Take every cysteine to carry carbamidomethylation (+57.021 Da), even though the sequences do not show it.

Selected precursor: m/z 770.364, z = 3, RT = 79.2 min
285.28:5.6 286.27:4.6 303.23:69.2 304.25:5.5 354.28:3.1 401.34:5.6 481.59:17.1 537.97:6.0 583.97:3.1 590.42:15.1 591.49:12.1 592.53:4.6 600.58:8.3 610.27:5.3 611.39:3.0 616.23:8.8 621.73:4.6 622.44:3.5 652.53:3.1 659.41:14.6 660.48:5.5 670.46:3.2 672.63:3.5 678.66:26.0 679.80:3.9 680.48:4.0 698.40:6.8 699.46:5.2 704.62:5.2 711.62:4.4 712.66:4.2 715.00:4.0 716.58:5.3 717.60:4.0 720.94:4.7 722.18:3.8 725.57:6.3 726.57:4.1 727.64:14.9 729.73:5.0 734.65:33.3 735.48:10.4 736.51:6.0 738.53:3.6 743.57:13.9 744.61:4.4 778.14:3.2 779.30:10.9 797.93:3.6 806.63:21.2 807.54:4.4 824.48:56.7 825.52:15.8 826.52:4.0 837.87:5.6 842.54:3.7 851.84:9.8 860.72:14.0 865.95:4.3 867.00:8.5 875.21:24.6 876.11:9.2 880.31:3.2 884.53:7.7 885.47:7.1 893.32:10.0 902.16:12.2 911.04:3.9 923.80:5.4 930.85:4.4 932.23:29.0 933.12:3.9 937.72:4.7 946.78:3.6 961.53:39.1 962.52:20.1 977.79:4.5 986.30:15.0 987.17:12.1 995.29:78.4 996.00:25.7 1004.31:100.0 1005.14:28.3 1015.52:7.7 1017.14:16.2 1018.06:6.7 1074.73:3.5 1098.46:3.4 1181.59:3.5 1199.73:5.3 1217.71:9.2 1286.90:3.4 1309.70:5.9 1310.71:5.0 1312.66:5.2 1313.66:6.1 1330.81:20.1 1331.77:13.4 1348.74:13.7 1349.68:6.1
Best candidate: EFGINHGFMTTIHAYTADQR (prob. 99%)
PTMs: none
Monoisotopic mass: 2308.0695 Da
Share of listed intensity explained: 60%
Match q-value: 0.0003
Source protein: Glyceraldehyde-3-phosphate dehydrogenase (gap, Q602B4)
Protein positions: 171-190
Protein's organism: Mesomycoplasma hyopneumoniae
Precursor neutral mass: 2308.070 Da
Residues the ladder does not order: F8-T11, A17-D18, Q19-R20
Peak identities: 285.28 -> y2-18, 303.23 -> y2, 481.59 -> y8(2+), 590.42 -> y5, 659.41 -> y17(3+), 678.66 -> y18(3+), 698.40 -> b6, 727.64 -> y19(3+), 734.65 -> b13-18(2+), 743.57 -> b13(2+), 778.14 -> y13(2+), 779.30 -> b14(2+), 806.63 -> y14(2+), 824.48 -> y7, 825.52 -> y7 isotope, 860.72 -> b15(2+), 875.21 -> y15(2+), 902.16 -> b16-18(2+), 911.04 -> b16(2+), 932.23 -> y16(2+), 961.53 -> y8, 962.52 -> y8 isotope, 995.29 -> b18-18(2+), 1004.31 -> b18(2+), 1015.52 -> b9-18, 1017.14 -> y18(2+), 1074.73 -> y9, 1348.74 -> b12, 1349.68 -> b12 isotope

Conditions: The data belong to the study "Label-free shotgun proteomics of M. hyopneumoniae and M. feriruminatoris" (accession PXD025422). Species in the dataset: Mesomycoplasma hyopneumoniae 232 and Mycoplasma feriruminatoris. Conditions of this sample: strain: 232; material: cells; medium: Hayflick medium without glucose with 0.5% sodium pyruvate; time: 48 h growth. The digestion used trypsin. MS2 spectra: CID, acquired on LTQ Orbitrap Velos. Fragment m/z values are accurate only to about 0.5.